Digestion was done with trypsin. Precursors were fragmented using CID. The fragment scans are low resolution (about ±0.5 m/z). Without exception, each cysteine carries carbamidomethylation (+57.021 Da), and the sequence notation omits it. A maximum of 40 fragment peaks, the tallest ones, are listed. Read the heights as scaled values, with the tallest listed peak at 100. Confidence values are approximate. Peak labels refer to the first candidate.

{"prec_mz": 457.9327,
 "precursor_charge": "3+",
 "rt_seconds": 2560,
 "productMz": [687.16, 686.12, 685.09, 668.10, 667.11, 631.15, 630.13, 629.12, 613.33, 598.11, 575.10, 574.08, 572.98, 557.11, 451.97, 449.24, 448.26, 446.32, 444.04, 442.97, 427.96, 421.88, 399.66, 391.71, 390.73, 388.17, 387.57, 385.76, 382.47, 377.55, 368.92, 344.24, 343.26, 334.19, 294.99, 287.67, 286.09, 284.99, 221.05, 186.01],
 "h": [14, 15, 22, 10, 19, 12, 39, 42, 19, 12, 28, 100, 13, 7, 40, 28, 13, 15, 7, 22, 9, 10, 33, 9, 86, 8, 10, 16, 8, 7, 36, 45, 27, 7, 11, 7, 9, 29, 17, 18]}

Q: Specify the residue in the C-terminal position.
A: Lysine, written K.

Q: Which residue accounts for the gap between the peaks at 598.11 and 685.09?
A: The gap equals 86.98 and corresponds to serine (S), which has a residue mass of 87.03.

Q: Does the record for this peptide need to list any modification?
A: Negative.

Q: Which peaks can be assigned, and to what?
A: 388.17 y3 | 574.08 y5 | 287.67 y5++ | 344.24 y6++ | 387.57 y7++ | 598.11 b5 | 685.09 b6 | 343.26 b6++ | 399.66 b7++ | 427.96 b8++ | 557.11 y5-NH3 | 334.19 b6-H2O++ | 390.73 b7-H2O++ | 613.33 b11++ or y11-H2O++ | 451.97 precursor-H2O+++ | 575.10 y5 M+1

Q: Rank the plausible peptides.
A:
#1 KNIELSIGELQK	0.99

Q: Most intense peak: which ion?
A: The signal at m/z 574.08 is annotated y5: the last 5 residues (GELQK), charge 1+.

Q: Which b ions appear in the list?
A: b5, b6, b7 and b8.

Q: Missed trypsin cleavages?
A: The number of missed sites is 1: after K1.